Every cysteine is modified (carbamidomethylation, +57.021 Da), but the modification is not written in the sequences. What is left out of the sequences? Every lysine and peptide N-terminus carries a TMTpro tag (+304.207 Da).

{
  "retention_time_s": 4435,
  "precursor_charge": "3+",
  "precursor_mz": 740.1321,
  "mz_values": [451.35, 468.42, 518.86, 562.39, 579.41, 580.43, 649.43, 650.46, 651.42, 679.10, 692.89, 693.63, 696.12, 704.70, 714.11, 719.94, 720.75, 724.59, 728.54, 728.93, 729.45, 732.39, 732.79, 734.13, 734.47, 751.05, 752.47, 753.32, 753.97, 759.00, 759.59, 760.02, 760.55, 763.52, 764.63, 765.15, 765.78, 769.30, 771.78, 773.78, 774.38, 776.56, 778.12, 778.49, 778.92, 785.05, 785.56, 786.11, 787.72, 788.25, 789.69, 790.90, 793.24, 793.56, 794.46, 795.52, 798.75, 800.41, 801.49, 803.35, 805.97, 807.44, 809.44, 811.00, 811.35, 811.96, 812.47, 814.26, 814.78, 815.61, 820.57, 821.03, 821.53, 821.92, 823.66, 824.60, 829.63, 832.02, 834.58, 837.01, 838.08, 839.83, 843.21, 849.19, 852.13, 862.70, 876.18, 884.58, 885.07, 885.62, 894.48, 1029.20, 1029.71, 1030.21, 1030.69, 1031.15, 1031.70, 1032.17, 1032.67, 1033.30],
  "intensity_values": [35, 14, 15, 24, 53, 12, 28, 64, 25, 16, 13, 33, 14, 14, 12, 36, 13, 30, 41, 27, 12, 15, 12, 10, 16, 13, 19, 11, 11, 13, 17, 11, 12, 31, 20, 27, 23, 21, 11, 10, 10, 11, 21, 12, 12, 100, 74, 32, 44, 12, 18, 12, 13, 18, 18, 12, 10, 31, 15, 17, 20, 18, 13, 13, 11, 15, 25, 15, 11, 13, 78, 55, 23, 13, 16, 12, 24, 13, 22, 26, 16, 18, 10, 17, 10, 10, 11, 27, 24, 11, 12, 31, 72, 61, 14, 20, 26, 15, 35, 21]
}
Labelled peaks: 451.35 is y1 | 562.39 is y2-17 | 579.41 is y2 | 580.43 is y2 13C | 649.43 is b6^2 | 650.46 is y3 | 651.42 is y3 13C | 728.54 is b8^2 | 763.52 is y4 | 764.63 is y4 13C | 785.05 is b9^2 | 820.57 is b10^2 | 834.58 is y5 | 884.58 is b11^2
Best match: VKVTFNSALAQK [0.99]
Calculated mass: 2217.3667 Da | Precursor error: +3.5 ppm | Intensity explained: 25% | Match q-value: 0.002 | Protein: Integral membrane protein 2 (ITM2B, F7B0D0) | Residues: 2-13 | Residues whose order the peaks leave open: V1-N6

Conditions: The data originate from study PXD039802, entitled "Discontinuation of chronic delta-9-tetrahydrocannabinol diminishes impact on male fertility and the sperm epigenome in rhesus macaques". Species sampled: Macaca mulatta. Sample details: run type: fraction series; material: seminal fluid; mixed conditions: pre-THC, moderate THC, heavy THC and post-discontinuation samples plus pooled reference. Digestion enzyme: trypsin. Instrument: Orbitrap Fusion. Fragments were measured at unit resolution, so match them within 0.5 m/z.